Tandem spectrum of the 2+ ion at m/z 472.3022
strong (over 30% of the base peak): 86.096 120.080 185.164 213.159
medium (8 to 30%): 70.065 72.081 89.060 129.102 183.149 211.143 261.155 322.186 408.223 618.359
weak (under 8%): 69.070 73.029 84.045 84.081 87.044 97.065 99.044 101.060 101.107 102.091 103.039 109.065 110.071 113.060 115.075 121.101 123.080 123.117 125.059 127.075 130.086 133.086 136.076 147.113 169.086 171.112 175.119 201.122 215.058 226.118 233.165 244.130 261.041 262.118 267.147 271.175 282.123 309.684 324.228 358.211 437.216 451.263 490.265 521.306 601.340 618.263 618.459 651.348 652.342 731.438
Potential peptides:
1. IVIPLFNK (confidence 0.99)
Modified residues: none
Formula: C47H78N10O10
Calculated monoisotopic mass: 942.5902 Da
Error: -0.4 ppm
Explained intensity: 73%
Bonds covered: 6 of 7
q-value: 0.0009
Precursor neutral mass: 942.590 Da
Order not fixed by the main ion series: I1-V2
Ions assigned:
immonium P: 70.065
immonium V: 72.081
immonium K-NH3: 84.081
immonium L/I: 86.096
immonium K: 101.107
immonium F: 120.080
y1-H2O: 129.102
y1-NH3: 130.086
y1: 147.113
int IP-CO: 183.149
a2: 185.164
int IP: 211.143
b2: 213.159
y2-NH3: 244.130
y2: 261.155
int FN: 262.118
y5 2+: 309.684
int IPL: 324.228
int PLF: 358.211
y3: 408.223
y4: 521.306
y5: 618.359
y6: 731.438

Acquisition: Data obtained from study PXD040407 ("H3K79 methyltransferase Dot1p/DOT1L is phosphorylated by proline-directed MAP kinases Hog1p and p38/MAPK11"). Origin (species): Saccharomyces cerevisiae. Recorded for this sample: material: purified Dot1p protein (gel band). The protease used was trypsin. The measurements were made on Q Exactive HF.